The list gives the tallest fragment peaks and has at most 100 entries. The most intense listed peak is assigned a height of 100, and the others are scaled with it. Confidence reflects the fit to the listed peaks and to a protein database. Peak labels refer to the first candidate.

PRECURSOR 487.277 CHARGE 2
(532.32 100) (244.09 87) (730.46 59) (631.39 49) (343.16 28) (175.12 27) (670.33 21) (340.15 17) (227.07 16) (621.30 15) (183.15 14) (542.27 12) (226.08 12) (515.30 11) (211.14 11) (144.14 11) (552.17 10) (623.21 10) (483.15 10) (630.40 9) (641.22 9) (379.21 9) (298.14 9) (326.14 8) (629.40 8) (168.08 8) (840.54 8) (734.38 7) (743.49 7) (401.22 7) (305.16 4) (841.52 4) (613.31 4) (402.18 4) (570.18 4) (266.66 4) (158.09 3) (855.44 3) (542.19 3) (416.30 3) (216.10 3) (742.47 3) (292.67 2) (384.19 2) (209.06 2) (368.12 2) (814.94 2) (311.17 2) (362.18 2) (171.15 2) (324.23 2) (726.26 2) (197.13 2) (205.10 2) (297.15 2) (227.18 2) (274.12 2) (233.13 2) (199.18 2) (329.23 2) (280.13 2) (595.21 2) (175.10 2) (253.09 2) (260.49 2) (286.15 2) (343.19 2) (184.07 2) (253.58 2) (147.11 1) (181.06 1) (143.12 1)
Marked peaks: y_1-NH3 158.09; y_1 175.12; int PL-CO 183.15; int VP 197.13; int PL 211.14; a_2 216.10; b_2-H2O 226.08; b_2-NH3 227.07; b_2 244.09; y_4 2+ 266.66; y_2-NH3 305.16; b_3-NH3 326.14; b_3 343.16; y_4-NH3 515.30; y_4 532.32; y_5 631.39; y_6 730.46
Best match: DQVVPLFR
Reliability: near certain, 98%
Modifications: none | Formula: C45H72N12O12 | Calculated monoisotopic mass: 972.5393 Da | Backbone bonds with an ion: 4 of 7 | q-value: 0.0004 | Protein: TPM domain-containing protein (B9G79_12720, A0A1Z3NA91)

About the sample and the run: The sample: organism: Bdellovibrio bacteriovorus; material: cells; extract: whole cell extract; method: Q Exactive, HCD, 120 min gradient. Proteolysis: trypsin. The method of fragmentation was HCD.